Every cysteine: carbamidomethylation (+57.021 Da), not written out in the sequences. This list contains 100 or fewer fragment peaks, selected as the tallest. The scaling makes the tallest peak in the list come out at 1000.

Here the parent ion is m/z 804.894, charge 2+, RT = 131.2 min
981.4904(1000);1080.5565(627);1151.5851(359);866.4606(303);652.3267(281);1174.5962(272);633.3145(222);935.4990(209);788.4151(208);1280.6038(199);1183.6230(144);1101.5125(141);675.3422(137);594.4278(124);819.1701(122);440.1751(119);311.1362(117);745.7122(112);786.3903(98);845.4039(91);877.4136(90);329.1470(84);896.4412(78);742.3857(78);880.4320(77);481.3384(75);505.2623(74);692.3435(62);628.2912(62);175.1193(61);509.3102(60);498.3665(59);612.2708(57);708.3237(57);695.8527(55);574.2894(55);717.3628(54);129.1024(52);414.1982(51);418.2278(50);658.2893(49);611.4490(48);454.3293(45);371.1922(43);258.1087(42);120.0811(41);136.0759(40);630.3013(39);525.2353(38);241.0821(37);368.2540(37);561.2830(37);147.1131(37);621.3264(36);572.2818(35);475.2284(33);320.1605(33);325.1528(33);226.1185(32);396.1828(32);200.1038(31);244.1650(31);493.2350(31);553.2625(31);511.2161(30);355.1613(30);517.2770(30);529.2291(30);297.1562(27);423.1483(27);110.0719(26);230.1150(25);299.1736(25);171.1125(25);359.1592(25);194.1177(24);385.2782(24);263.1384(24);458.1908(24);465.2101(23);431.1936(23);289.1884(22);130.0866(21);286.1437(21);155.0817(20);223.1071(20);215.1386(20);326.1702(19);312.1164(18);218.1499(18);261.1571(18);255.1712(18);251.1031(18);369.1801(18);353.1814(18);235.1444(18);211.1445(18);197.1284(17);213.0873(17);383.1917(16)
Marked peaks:
y1+ 147.1131
y2+ 218.1499
y3+ 289.1884
y4+ 418.2278
y5+ 505.2623
y6+ 652.3267
y8+ 866.4606
y9+ 981.4904
y10+ 1080.5565
y11+ 1151.5851
b3+ 329.1470
b4+ 458.1908
b5+ 529.2291
b6+ 628.2912
y1-H2O+ 129.1024
y1-NH3+ 130.0866
y13-H2O++ 695.8527
b3-H2O+ 311.1362
b3-NH3+ 312.1164
b4-H2O+ 440.1751
b5-H2O+ 511.2161
AV internal 171.1125
TI-H2O internal 197.1284
AQ internal 200.1038
TI internal 215.1386
QE-CO internal 230.1150
QE internal 258.1087
SEAA internal 359.1592
imm. F 120.0811
Candidate: EAQEAVDTIFSEAAK
Est. probability: 99%
Lower-ranked matches: none
Mods: none
Calculated mass: 1607.7679 Da
Matched intensity: 46%
Organism: Toxoplasma gondii
Order not shown by the fragments: E1-Q3, T8-I9

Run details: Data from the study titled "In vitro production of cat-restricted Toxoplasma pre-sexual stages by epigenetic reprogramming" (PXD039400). Organisms in this study: Homo sapiens and Toxoplasma gondii RH. The sample: strain: RH AP2XII-1 mAID / AP2XI-2 mAID; material: infected human foreskin fibroblast cells; genotype: AP2XII-1 and AP2XI-2 conditional double knockdown (auxin-inducible degron); treatment: indole-3-acetic acid (AP2 depletion); time: 48 h; medium: DMEM with 10% fetal bovine serum. Protein digestion was performed with trypsin. Acquisition was done on Q Exactive HF.